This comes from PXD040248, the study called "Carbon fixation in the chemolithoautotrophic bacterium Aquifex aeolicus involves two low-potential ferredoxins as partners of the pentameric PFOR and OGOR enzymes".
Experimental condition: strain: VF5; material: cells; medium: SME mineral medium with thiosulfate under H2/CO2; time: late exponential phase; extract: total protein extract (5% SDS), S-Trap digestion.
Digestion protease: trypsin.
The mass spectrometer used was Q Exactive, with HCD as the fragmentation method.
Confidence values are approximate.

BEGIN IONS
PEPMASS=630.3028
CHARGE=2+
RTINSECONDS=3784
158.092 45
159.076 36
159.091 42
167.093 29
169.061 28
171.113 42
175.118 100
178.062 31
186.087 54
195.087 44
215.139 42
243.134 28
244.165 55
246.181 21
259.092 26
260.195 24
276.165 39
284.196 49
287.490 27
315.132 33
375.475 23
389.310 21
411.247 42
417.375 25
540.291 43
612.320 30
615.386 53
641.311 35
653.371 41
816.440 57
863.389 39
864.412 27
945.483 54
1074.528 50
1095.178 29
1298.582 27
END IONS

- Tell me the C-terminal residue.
  Arginine, written R.

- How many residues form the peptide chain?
  The peptide has 10 residues.

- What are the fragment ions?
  [(175.118, "y1"), (411.247, "y3"), (540.291, "y4"), (653.371, "y5"), (816.440, "y6"), (945.483, "y7"), (1074.528, "y8"), (186.087, "b2"), (315.132, "b3"), (169.061, "b2-NH3"), (158.092, "a2")]

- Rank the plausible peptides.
  NAEEYLEVHR (99%)

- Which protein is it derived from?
  Aminodeoxyfutalosine synthase (mqnE, O66888), residues 205 to 214.

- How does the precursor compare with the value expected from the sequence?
  The m/z should be 630.3044 in theory, so the error is -2.5 ppm.

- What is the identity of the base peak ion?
  For m/z 175.118, the assignment is y1: the last residue (R), charge 1+.

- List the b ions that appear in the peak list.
  b2 and b3.